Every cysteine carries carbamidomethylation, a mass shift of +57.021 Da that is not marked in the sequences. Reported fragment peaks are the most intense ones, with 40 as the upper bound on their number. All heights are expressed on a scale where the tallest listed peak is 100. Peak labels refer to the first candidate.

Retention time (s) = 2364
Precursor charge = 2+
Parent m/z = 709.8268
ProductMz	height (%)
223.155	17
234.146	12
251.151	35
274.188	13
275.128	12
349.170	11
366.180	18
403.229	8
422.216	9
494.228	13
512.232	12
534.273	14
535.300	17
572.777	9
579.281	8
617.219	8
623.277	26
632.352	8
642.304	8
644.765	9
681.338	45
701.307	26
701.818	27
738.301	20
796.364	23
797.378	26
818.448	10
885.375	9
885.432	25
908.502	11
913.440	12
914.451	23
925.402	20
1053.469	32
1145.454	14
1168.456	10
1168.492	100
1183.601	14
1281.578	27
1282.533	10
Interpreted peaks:
* 274.188 = y(2) +VR
* 403.229 = y(3) +E
* 534.273 = y(4) +M
* 681.338 = y(5) +F
* 796.364 = y(6) +D
* 925.402 = y(7) +E
* 1053.469 = y(8) +Q
* 1168.492 = y(9) +D
* 1281.578 = y(10) +I
* 251.151 = b(2) +HI
* 366.180 = b(3) +D
* 494.228 = b(4) +Q
* 623.277 = b(5) +E
* 738.301 = b(6) +D
* 885.375 = b(7) +F
* 1145.454 = b(9) +ME
* 223.155 = a(2)
* 701.307 = precursor-NH3++
Candidates:
1. HIDQEDFMEVR, probability 99%
PTMs: none; Formula: C60H91N17O21S; Intensity explained: 61%; Cleavages seen: 9 of 10; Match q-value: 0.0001

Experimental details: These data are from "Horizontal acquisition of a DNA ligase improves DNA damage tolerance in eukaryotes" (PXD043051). The specimen is from Adineta vaga. Conditions of this sample: material: whole animal soluble protein extract. For digestion, trypsin was used. Instrument | timsTOF Pro.